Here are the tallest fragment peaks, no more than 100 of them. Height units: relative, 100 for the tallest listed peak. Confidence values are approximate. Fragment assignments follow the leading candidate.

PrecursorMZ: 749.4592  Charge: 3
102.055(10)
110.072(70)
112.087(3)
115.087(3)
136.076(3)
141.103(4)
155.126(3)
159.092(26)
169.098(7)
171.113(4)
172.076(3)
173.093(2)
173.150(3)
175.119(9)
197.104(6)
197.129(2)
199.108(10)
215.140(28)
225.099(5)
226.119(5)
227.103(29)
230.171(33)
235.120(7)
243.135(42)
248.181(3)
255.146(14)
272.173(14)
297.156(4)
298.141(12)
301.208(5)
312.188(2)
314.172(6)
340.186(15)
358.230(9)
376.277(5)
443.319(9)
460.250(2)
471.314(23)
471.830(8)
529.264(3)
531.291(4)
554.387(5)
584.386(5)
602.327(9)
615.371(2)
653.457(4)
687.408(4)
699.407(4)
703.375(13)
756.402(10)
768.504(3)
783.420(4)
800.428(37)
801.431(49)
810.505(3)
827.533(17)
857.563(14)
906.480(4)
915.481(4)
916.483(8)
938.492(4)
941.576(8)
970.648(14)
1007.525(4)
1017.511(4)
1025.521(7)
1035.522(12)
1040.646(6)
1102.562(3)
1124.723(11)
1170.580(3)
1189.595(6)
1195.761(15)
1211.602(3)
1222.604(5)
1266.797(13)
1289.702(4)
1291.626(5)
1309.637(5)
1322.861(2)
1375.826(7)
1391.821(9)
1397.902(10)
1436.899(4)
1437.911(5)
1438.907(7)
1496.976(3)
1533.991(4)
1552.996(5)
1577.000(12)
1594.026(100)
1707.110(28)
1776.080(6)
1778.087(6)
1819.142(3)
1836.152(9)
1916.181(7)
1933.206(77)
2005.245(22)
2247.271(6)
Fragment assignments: 102.055 imm. E | 112.087 imm. R-NH3 | 175.119 y1+ | 215.140 a2+ | 230.171 cleaved tag | 243.135 b2+ | 255.146 y2-NH3+ | 272.173 y2+ | 298.141 EAP internal | 314.172 b3+ | 340.186 PEL internal | 554.387 PVK(tmt) internal | 653.457 PVK(tmt)V internal | 810.505 y5-NH3+ | 827.533 y5+ | 941.576 y6+ | 1040.646 y7+ | 1397.902 y8+ | 1496.976 y9+ | 1577.000 y10-NH3+ | 1594.026 y10+ | 1707.110 y11+ | 1819.142 y12-NH3+ | 1836.152 y12+ | 1916.181 y13-NH3+ | 1933.206 y13+
Interpretation: LEAPELPVK(tmt)VNPTK(tmt)PR - 0.99
Mass error: -0.3 ppm | Bonds covered: 12 of 15 | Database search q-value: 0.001 | Source protein: Selenoprotein H (SELENOH, Q8IZQ5) | Taxon: Homo sapiens | Residues the ladder does not order: L1-E2, P12-K14

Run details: Sampled organism(s): Homo sapiens. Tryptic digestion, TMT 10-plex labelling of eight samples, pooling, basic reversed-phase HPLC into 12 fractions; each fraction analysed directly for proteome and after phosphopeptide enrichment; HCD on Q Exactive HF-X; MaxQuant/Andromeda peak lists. Sample conditions: strain: iPSC line with NKX2-1 GFP and SFTPC tdTomato reporters; material: iPSC-derived alveolar epithelial type 2 cells; genotype: doxycycline-inducible KRAS G12D in AAVS1; extract: whole proteome; tmt mix: doxycycline vs vehicle. Protease used: trypsin. MS instrument: Q Exactive HF-X. Processing: isotope clusters collapsed and converted to charge 1; other peaks left as measured.